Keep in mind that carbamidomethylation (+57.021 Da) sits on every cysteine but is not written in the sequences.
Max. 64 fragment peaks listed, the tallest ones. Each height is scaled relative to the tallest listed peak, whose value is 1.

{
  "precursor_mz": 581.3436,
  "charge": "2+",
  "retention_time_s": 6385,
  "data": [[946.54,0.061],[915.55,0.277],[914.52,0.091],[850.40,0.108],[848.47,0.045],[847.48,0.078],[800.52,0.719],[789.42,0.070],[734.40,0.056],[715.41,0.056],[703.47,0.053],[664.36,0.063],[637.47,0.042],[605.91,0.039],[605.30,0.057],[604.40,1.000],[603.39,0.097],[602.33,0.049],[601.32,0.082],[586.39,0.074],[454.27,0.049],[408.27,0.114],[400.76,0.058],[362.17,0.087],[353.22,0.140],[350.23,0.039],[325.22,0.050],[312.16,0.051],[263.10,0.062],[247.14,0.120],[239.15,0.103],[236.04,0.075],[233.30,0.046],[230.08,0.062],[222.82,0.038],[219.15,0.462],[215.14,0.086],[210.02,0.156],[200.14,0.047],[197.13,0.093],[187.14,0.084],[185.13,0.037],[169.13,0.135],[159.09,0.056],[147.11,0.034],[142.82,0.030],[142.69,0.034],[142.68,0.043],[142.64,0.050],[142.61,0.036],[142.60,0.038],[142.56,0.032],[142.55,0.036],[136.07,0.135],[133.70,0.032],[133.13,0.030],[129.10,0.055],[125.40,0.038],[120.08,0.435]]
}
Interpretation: VFDPVPVGVTK[+4.0251]
How sure: 0.99
Could also be: none
PTMs: a SILAC label on K11 | Formula: C55H84[2H]4N12O15 | Calculated monoisotopic mass: 1160.6743 Da | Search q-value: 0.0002 | Taxon: Homo sapiens | Observed mass: 1160.673 Da | Residues whose order the peaks leave open: V1-F2, P6-V7, G8-K11
Assignments: 120.08 is imm. F, 133.13 is y1-H2O+, 169.13 is PV-CO internal, 197.13 is PV internal, 219.15 is a2+, 247.14 is b2+, 263.10 is FD internal, 312.16 is DPV internal, 353.22 is VPVG internal, 362.17 is b3+, 400.76 is y8++, 408.27 is y4+, 454.27 is PVGVT internal, 586.39 is y6-H2O+, 604.40 is y6+, 703.47 is y7+, 800.52 is y8+, 915.55 is y9+

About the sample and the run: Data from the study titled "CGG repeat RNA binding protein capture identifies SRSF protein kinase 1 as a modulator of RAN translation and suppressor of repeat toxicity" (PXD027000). The biological material was derived from Homo sapiens. The sample: strain: HEK293T; material: cells; extract: FLAG pull-down of PP7-tagged RNA. enzyme=trypsin. Note that the data were acquired on Orbitrap Fusion with HCD fragmentation.